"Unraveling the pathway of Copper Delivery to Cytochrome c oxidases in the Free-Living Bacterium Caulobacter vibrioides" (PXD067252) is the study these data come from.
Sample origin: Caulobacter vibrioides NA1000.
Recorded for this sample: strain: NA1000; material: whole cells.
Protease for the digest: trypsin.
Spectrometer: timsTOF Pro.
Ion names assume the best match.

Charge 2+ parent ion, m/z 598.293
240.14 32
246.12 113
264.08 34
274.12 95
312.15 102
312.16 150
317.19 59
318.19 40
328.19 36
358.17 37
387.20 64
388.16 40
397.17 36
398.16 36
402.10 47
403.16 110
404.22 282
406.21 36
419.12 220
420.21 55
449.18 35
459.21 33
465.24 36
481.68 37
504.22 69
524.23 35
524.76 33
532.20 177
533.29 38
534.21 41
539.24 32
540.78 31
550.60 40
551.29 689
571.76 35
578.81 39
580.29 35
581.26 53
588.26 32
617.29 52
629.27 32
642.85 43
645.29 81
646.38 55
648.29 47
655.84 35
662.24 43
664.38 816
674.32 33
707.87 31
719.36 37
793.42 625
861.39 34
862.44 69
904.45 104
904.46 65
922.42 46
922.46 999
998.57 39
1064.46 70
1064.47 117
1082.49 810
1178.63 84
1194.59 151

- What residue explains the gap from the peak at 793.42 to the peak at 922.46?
  For a gap of 129.04, the match is glutamate (E), with residue mass 129.04.

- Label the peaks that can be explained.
  317.19 -> y3 | 404.22 -> y4 | 551.29 -> y5 | 664.38 -> y6 | 793.42 -> y7 | 922.46 -> y8 | 1082.49 -> y9 | 274.12 -> b2 | 403.16 -> b3 | 532.20 -> b4 | 645.29 -> b5 | 387.20 -> y4-NH3 | 533.29 -> y5-H2O | 904.45 -> y8-H2O | 1064.47 -> y9-H2O | 861.39 -> b7-H2O | 246.12 -> a2 | 617.29 -> a5 | 419.12 -> internal C(cam)EE

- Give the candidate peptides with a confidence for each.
  LC(cam)EELFSAAR
Certainty: confident

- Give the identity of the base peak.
  The peak at m/z 922.46 is assigned to y8, which represents the last 8 residues (EELFSAAR), charge 1+.